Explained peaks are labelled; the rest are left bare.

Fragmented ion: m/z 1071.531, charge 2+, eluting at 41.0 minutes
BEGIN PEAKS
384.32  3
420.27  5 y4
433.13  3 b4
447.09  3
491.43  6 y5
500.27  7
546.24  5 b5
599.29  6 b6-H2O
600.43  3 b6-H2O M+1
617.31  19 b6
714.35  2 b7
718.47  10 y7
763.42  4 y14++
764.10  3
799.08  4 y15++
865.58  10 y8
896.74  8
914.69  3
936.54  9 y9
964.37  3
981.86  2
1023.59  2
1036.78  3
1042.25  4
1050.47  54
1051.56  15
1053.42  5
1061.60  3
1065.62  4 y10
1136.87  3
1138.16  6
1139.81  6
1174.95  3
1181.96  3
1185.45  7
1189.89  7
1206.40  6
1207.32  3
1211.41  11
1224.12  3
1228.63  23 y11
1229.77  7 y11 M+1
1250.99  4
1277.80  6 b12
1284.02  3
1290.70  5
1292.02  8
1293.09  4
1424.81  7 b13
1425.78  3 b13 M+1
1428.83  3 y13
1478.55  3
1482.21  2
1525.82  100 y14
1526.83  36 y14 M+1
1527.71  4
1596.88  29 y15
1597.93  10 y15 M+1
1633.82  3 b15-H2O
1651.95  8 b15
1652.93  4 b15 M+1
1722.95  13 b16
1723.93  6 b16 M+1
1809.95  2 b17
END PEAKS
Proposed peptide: DVSMLAPSIYEAFNIASTGR
ID confidence: 0.99
Lower-ranked matches: none
Mods: none; Chemical formula: C94H148N24O31S; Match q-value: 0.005; Neutral mass: 2141.047 Da; Order not shown by the fragments: D1-M4, S8-I9, N14-I15, T18-R20

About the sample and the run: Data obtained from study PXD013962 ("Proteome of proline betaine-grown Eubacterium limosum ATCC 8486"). The sample derives from Eubacterium limosum. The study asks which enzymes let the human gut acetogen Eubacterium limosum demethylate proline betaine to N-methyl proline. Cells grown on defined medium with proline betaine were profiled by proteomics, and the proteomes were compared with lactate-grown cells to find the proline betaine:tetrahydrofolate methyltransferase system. The sample: strain: ATCC 8486; material: cells; medium: defined medium with 50 mM proline betaine; treatment: growth substrate proline betaine. Peptides were produced with trypsin as the protease. Instrument used: Orbitrap Fusion. Fragments were measured at unit resolution, so match them within 0.5 m/z.